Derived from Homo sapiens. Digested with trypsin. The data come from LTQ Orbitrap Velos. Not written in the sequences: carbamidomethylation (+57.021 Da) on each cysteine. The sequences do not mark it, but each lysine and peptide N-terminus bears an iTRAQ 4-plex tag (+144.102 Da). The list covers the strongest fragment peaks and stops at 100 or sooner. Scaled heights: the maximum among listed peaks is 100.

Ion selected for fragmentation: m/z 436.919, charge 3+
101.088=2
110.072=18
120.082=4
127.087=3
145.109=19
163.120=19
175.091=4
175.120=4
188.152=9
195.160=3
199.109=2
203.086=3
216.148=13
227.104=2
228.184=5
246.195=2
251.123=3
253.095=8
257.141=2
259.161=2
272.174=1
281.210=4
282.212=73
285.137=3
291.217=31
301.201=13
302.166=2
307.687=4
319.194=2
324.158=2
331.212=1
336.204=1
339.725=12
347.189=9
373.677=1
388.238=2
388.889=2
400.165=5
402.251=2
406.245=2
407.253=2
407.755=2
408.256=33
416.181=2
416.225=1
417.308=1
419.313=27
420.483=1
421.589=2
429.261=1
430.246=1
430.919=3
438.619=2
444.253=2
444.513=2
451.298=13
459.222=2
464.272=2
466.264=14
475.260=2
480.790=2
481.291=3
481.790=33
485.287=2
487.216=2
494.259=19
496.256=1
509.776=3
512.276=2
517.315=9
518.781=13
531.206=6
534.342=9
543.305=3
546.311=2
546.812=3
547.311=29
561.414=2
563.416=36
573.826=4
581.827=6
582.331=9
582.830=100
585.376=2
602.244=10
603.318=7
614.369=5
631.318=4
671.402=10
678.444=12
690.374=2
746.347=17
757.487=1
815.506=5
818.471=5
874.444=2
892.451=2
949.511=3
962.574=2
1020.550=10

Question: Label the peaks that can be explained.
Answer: [(291.217, "y1 +K"), (563.416, "y2 +K"), (282.212, "y2^2"), (678.444, "y3 +D"), (339.725, "y3^2"), (815.506, "y4 +H"), (408.256, "y4^2"), (962.574, "y5 +F"), (481.790, "y5^2"), (547.311, "y6^2 +M"), (216.148, "b1 +A"), (347.189, "b2 +M"), (494.259, "b3 +F"), (631.318, "b4 +H"), (746.347, "b5 +D"), (373.677, "b5^2"), (509.776, "b6^2 +K"), (331.212, "y3-NH3^2"), (188.152, "a1"), (319.194, "a2"), (466.264, "a3"), (430.919, "precursor-H2O^3"), (253.095, "int HD"), (257.141, "int FH-CO"), (285.137, "int FH"), (400.165, "int FHD"), (416.181, "int MFH"), (531.206, "int MFHD"), (110.072, "immonium H"), (120.082, "immonium F"), (145.109, "intact tag")]

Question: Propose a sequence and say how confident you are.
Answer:
* AMFHDKK, 0.99

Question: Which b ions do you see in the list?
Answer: b1, b2, b3, b4, b5 and b6.

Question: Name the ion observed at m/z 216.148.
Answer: m/z 216.148 is due to b1, that is, the first residue (A), charge 1+.

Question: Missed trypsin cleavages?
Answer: Missed cleavages: 1; C-terminal to K6.